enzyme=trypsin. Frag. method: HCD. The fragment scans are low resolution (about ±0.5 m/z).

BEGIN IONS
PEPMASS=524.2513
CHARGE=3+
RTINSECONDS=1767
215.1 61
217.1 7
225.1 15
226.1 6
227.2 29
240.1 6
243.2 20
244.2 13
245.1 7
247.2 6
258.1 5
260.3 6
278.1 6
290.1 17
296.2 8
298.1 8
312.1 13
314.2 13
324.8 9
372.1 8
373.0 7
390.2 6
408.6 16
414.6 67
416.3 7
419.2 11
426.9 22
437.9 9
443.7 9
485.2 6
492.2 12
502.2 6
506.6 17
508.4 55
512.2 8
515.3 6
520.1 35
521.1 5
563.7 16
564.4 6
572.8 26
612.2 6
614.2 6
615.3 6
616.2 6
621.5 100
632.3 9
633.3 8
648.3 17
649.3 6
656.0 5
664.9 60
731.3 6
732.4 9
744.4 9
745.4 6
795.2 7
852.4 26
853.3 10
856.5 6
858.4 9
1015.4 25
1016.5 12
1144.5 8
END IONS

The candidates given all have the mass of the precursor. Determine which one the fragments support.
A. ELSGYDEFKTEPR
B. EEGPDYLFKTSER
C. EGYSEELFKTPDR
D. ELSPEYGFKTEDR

Which one? D, ELSPEYGFKTEDR. b and y ions matched: 4 for A, 1 for B, 3 for C and 16 for D.

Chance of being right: 99%
Fragment assignments:
290.1  y2+
419.2  y3+
520.1  y4+
648.3  y5+
324.8  y5++
795.2  y6+
852.4  y7+
426.9  y7++
1015.4  y8+
508.4  y8++
1144.5  y9+
572.8  y9++
621.5  y10++
414.6  y10+++
664.9  y11++
443.7  y11+++
243.2  b2+
502.2  y4-H2O+
563.7  y9-H2O++
225.1  b2-H2O+
312.1  b3-H2O+
632.3  b11-H2O++
215.1  a2+
521.1  y4+ isotope
649.3  y5+ isotope
853.3  y7+ isotope
1016.5  y8+ isotope